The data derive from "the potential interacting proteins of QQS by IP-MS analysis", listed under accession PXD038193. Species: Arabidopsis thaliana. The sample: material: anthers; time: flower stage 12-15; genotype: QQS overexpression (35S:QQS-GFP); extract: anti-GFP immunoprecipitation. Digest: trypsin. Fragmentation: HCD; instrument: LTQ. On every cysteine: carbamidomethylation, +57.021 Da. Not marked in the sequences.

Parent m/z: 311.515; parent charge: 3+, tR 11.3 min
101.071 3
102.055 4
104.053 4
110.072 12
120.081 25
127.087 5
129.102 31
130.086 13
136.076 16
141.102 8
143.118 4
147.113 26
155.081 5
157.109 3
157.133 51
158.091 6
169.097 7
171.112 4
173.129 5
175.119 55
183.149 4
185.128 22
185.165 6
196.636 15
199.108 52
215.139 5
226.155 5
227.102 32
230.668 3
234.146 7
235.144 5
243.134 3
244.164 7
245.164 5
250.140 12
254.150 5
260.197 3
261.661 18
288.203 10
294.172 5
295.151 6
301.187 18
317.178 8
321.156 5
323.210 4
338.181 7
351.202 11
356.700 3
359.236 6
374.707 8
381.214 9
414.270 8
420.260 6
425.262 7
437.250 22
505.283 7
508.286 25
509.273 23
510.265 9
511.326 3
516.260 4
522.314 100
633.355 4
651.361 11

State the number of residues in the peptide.
8 residues long.

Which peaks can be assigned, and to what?
522.31 y4; 175.12 y1; 199.11 int(PE-CO); 157.13 a2; 227.10 int(PE); 185.13 b2; 261.66 y4++; 110.07 H immonium; 250.14 y6+++; 651.36 y5; 141.10 int(AP-CO); 317.18 y5-H2O++; 374.71 y6++; 425.26 y3; 505.28 y4-NH3; 169.10 int(AP); 158.09 y1-NH3; 295.15 y2-NH3; 102.06 E immonium; 157.11 y1-H2O

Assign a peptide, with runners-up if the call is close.
IAPEPLHR [99%]